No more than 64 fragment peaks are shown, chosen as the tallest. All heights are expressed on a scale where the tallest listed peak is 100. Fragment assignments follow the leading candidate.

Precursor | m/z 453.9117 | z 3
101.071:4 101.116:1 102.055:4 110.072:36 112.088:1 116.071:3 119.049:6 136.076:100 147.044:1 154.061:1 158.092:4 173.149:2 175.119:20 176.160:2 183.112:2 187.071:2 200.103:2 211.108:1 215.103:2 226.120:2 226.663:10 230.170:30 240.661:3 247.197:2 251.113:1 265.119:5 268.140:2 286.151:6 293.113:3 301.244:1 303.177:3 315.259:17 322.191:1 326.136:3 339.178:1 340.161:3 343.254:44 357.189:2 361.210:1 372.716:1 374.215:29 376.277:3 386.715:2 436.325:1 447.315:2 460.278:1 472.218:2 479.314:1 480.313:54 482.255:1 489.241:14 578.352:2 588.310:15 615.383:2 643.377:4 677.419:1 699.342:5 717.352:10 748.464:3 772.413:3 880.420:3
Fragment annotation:
- 175.119: y1
- 303.177: y2
- 374.215: y3
- 489.241: y4
- 588.310: y5
- 717.352: y6
- 880.420: y7
- 343.254: b1
- 480.313: b2
- 240.661: b2(2+)
- 643.377: b3
- 322.191: b3(2+)
- 772.413: b4
- 386.715: b4(2+)
- 158.092: y1-NH3
- 286.151: y2-NH3
- 357.189: y3-NH3
- 472.218: y4-NH3
- 699.342: y6-H2O
- 315.259: a1
- 615.383: a3
- 187.071: internal-DA
- 200.103: internal-AQ
- 215.103: internal-VD
- 265.119: internal-YE-CO
- 293.113: internal-YE
- 101.071: immonium Q
- 102.055: immonium E
- 110.072: immonium H
- 112.088: immonium R-NH3
- 136.076: immonium Y
- 230.170: cleaved tag
Best candidate: (tmt)-LHYEVDAQR - 99%
Mods: a TMT 6/10/11-plex tag on the N-terminus; Mass error: -0.9 ppm; Share of listed intensity explained: 87%; Bond coverage: 8 of 8; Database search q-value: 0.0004; Source protein: Serine/threonine-protein kinase ULK3 (ULK3, Q6PHR2); Termini: one end was not made by the enzyme; Residues whose order the peaks leave open: none

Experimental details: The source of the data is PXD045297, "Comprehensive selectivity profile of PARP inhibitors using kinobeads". Sample: Homo sapiens. Sample conditions: material: lysate mix of HEK293, K-562, HepG2 cells and placenta; method: kinobeads pull-down, TMT labelled. The proteins underwent trypsin digestion.